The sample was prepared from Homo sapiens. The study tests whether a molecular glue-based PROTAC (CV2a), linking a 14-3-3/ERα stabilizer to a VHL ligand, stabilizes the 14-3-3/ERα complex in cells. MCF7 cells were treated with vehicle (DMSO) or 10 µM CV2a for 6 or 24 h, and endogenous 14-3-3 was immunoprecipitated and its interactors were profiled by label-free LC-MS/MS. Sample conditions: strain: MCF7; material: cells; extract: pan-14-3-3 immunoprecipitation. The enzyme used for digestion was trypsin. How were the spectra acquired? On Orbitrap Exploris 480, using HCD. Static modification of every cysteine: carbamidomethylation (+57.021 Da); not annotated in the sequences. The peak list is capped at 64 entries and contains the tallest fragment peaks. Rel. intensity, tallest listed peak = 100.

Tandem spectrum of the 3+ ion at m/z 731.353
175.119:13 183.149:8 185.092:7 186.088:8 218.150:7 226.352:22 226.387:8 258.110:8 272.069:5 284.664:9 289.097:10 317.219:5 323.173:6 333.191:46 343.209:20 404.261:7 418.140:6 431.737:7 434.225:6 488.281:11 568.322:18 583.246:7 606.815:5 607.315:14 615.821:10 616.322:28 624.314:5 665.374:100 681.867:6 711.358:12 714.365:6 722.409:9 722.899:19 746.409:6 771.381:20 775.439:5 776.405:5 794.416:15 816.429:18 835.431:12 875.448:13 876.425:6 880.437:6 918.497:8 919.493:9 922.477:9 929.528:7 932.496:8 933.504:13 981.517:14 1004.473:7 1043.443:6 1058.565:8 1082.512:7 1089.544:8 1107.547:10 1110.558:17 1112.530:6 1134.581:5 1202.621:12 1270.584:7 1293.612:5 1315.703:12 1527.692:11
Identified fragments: y1 +R = 175.12; y3 +PA = 343.21; y5 +PQ = 568.32; y5(2+) = 284.66; y6 +P = 665.37; y6(2+) = 333.19; y7 +E = 794.42; y8 +Q = 922.48; y9 +C = 1082.51; b2 +AN = 186.09; b6 = 624.31; b7 +F = 771.38; b9 +PI = 981.52; b10 +E = 1110.56; b11 +C = 1270.58; b13 +QE = 1527.69; y7-18 = 776.41; QE internal = 258.11; CQ internal = 289.10; PPQ internal = 323.17; ECQ internal = 418.14
Interpretation: ANTLSHFPIECQEPPQPAR
Probability: 0.90
Protein match: TBC1 domain family member 1 (TBC1D1, Q86TI0); Residues: 594-612; Protein's organism: Homo sapiens; Measured neutral mass: 2191.037 Da
Likely co-fragmented peptide: RLTVMSLQESGLK (2+, m/z 731.41): y3 = 317.22; b8 = 929.53; b9 = 1058.57; b11 = 1202.62; b12 = 1315.70